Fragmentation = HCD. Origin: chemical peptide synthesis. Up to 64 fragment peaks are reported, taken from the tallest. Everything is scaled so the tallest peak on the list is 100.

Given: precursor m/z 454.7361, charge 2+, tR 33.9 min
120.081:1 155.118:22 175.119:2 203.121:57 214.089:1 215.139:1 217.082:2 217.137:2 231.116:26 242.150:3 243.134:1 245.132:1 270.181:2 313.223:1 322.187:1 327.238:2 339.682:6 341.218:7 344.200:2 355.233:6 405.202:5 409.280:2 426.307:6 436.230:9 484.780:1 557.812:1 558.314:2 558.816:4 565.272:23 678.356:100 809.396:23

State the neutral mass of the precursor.
Multiplying (m/z − 1.00728) by 2 gives a neutral mass of 907.458 Da.

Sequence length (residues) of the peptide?
Number of residues: 7.

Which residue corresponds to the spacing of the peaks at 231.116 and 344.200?
Gap 113.084: leucine or isoleucine (L/I), residue mass 113.084.

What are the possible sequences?
  VMLENFR: confident

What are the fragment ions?
175.119 y1
322.187 y2
436.230 y3
565.272 y4
678.356 y5
339.682 y5++
809.396 y6
405.202 y6++
231.116 b2
344.200 b3
203.121 a2
215.139 int(LE-CO)
217.137 int(ML-CO)
243.134 int(LE)
245.132 int(ML)
120.081 immonium F

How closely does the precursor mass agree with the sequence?
The expected m/z is 454.7366, making the error -1.0 ppm.

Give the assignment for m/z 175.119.
m/z 175.119, ion y1, the last residue (R), charge 1+.

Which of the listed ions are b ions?
b2 and b3.

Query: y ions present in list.
y1, y2, y3, y4, y5 and y6.